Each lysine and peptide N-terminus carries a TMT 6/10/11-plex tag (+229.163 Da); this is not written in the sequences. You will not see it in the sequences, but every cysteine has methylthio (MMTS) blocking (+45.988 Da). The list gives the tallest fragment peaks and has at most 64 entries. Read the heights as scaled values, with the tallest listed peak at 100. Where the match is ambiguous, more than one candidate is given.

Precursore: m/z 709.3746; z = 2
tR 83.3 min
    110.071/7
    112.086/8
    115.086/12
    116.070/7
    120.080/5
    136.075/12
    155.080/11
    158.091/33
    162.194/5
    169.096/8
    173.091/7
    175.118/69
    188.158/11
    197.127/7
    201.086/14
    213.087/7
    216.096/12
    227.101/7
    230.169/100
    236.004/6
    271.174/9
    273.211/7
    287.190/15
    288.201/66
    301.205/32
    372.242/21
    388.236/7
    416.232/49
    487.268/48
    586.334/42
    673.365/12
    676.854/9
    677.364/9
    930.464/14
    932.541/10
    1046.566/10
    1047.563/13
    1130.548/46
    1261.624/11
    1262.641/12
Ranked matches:
  GEAVSQEAELR | secure, 99%
PTMs: only the fixed ones; Elemental formula: C56[13C]4H101N16[15N]O22; Monoisotopic mass: 1416.7412 Da; Precursor error: -4.6 ppm; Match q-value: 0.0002; Neutral mass: 1416.735 Da; Residues whose order the peaks leave open: Q6-E7, A8-E9
Marked peaks:
    110.071/7 [n/a]
    112.086/8 [Imm-R-NH3]
    115.086/12 [n/a]
    116.070/7 [n/a]
    120.080/5 [n/a]
    136.075/12 [n/a]
    155.080/11 [n/a]
    158.091/33 [y1-NH3]
    162.194/5 [n/a]
    169.096/8 [n/a]
    173.091/7 [int EA-CO]
    175.118/69 [y1]
    188.158/11 [n/a]
    197.127/7 [n/a]
    201.086/14 [int EA]
    213.087/7 [n/a]
    216.096/12 [int SQ]
    227.101/7 [n/a]
    230.169/100 [intact tag]
    236.004/6 [n/a]
    271.174/9 [y2-NH3]
    273.211/7 [n/a]
    287.190/15 [b1]
    288.201/66 [y2]
    301.205/32 [n/a]
    372.242/21 [n/a]
    388.236/7 [a2]
    416.232/49 [b2]
    487.268/48 [b3]
    586.334/42 [b4]
    673.365/12 [b5]
    676.854/9 [n/a]
    677.364/9 [n/a]
    930.464/14 [b7]
    932.541/10 [n/a]
    1046.566/10 [n/a]
    1047.563/13 [n/a]
    1130.548/46 [b9]
    1261.624/11 [n/a]
    1262.641/12 [n/a]

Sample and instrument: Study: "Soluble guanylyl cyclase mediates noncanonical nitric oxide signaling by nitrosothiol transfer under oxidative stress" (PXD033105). Species listed for the study: Mus musculus and Rattus norvegicus. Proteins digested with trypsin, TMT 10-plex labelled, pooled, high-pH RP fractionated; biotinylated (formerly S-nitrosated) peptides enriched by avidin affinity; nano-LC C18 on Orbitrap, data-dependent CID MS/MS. The proteins had been digested by trypsin. Instrument of acquisition: Q Exactive HF.